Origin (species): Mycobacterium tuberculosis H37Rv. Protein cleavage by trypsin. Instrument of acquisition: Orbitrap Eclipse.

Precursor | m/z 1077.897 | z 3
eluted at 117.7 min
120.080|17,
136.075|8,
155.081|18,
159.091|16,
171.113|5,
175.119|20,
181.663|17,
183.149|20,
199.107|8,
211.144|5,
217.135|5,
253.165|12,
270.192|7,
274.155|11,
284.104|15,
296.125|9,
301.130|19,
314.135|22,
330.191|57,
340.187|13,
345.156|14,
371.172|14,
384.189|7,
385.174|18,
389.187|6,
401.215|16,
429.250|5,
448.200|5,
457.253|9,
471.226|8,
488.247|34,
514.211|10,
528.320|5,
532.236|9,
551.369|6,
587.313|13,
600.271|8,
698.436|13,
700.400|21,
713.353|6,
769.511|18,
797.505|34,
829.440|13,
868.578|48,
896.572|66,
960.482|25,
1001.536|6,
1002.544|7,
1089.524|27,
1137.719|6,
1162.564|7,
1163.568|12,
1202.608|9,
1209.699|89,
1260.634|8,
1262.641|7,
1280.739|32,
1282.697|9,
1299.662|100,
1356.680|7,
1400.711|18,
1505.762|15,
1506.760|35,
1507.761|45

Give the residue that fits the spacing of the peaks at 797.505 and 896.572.
The gap equals 99.067 and corresponds to valine (V), which has a residue mass of 99.068.

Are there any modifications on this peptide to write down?
Nope.

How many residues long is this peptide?
It contains 29 residues.

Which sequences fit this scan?
LRPALFVVPTDAPGFSYTPIEMELVSPER [99%]

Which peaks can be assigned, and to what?
175.119	y1
401.215	y3
488.247	y4
587.313	y5
700.400	y6
829.440	y7
960.482	y8
1089.524	y9
1202.608	y10
1299.662	y11
1400.711	y12
270.192	b2
551.369	b5
698.436	b6
797.505	b7
896.572	b8
1209.699	b11
1280.739	b12
384.189	y3-NH3
253.165	b2-NH3
769.511	a7
868.578	a8
155.081	int(PG)
171.113	int(PT-CO)
183.149	int(PI-CO)
199.107	int(PT)
211.144	int(PI)
296.125	int(PTD-H2O)
314.135	int(PTD)
340.187	int(PIE)
385.174	int(PTDA)
429.250	int(PALF)
471.226	int(PIEM)
528.320	int(PALFV)
600.271	int(PIEME)
713.353	int(PIEMEL)
120.080	Imm-F
136.075	Imm-Y

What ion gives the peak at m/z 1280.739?
m/z 1280.739 is assigned as b12, that is, the first 12 residues (LRPALFVVPTDA), charge 1+.

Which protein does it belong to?
Acyl-CoA dehydrogenase FadE12 (fadE12, P9WQG3), residues 182 to 210.

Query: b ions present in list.
b2, b5, b6, b7, b8, b11 and b12.

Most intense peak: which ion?
Identity of m/z 1299.662: y11 - the last 11 residues (PIEMELVSPER), charge 1+.